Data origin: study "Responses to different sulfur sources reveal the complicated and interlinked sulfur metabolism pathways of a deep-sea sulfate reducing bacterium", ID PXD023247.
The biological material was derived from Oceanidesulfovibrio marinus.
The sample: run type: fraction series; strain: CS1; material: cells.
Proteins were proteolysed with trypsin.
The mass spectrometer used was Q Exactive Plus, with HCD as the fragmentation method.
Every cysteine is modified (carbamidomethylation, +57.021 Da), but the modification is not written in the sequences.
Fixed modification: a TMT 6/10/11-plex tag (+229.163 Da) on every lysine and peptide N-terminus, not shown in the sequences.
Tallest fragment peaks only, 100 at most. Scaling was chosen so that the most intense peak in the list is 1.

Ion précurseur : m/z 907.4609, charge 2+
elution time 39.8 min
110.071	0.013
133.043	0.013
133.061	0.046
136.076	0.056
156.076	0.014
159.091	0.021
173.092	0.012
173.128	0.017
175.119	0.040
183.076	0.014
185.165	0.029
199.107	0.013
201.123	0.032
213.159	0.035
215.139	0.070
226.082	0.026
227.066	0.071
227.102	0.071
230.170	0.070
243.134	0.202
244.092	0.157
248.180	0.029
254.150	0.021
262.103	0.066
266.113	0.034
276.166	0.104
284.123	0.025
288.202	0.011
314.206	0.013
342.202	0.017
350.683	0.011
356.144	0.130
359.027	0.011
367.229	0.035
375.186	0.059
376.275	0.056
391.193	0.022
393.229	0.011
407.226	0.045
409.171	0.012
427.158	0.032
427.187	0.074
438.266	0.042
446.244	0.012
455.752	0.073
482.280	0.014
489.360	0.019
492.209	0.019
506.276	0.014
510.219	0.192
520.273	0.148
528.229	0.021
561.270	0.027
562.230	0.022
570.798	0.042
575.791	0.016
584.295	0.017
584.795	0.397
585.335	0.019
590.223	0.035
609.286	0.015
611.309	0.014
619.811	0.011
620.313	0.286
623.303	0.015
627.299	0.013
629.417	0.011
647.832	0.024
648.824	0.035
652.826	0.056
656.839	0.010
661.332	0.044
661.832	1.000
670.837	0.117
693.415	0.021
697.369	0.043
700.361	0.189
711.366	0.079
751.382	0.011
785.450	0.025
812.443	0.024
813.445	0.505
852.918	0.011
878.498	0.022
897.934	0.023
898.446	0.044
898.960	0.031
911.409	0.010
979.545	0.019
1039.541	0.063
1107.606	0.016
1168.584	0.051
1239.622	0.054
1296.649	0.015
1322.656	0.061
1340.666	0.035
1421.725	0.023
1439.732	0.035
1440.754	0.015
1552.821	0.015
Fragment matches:
  110.07 imm(H)
  133.06 y1
  173.09 internal AT
  173.13 internal TV-CO
  185.17 internal VI-CO
  199.11 internal PE-CO
  201.12 internal TV
  213.16 internal VI
  215.14 internal IE-CO
  227.10 internal PE
  230.17 cleaved tag
  243.13 internal IE
  244.09 y2-H2O
  262.10 y2
  314.21 internal TVI
  342.20 internal VIE
  356.14 internal PEE
  367.23 b1
  375.19 y3
  438.27 b2
  520.27 b7²⁺
  528.23 internal PEEAT
  575.79 b8-H2O²⁺
  584.80 b8²⁺
  585.34 b3
  611.31 b9-H2O²⁺
  620.31 b9²⁺
  627.30 internal PEEATV
  661.83 b10-H2O²⁺
  670.84 b10²⁺
  700.36 b4
  711.37 b11-H2O²⁺
  785.45 a5
  813.45 b5
  1039.54 b7
  1168.58 b8
  1239.62 b9
  1322.66 b10-H2O
  1340.67 b10
  1421.73 b11-H2O
  1439.73 b11
  1552.82 b12
Putative peptide: HAFDLPEEATVIEN
Confidence in the match: confident
Modified residues: only the fixed ones
Calculated mass: 1812.9097 Da
Explained intensity: 71%
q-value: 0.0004
Protein's organism: Oceanidesulfovibrio marinus
Specificity: one end was not made by the enzyme